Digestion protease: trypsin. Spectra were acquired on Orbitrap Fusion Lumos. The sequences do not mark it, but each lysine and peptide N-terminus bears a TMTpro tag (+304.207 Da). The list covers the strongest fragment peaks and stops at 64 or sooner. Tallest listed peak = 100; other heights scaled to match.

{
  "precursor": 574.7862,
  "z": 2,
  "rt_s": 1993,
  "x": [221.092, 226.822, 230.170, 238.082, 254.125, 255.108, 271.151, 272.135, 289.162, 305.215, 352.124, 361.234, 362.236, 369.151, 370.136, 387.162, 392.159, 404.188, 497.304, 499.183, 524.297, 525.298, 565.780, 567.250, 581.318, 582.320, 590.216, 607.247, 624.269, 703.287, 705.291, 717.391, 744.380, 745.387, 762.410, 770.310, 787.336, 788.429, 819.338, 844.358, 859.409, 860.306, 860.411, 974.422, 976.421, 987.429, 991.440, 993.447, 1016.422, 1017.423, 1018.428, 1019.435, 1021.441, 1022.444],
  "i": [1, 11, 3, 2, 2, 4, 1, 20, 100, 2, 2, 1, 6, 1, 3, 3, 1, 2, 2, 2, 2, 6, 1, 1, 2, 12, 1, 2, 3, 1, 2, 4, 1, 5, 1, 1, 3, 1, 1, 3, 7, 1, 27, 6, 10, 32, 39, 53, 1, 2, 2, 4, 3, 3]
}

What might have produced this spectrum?
GYGYDNR, 99%

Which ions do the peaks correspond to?
- 289.162: y2
- 860.411: b5
- 272.135: y2-NH3
- 582.320: b3
- 525.298: b2
- 362.236: b1
- 745.387: b4
- 717.391: a4
- 624.269: y5
- 387.162: y3-NH3
- 787.336: y6
- 607.247: y5-NH3
- 497.304: a2
- 305.215: tag ion
- 499.183: internal YGYD
- 404.188: y3
- 271.151: y2-H2O
- 565.780: parent-H2O²⁺
- 567.250: y4
- 221.092: internal YG
- 770.310: y6-NH3

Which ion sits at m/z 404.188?
At m/z 404.188 the ion is y3, which denotes the last 3 residues (DNR), charge 1+.

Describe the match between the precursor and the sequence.
The calculated m/z is 574.7864, so the error is -0.4 ppm.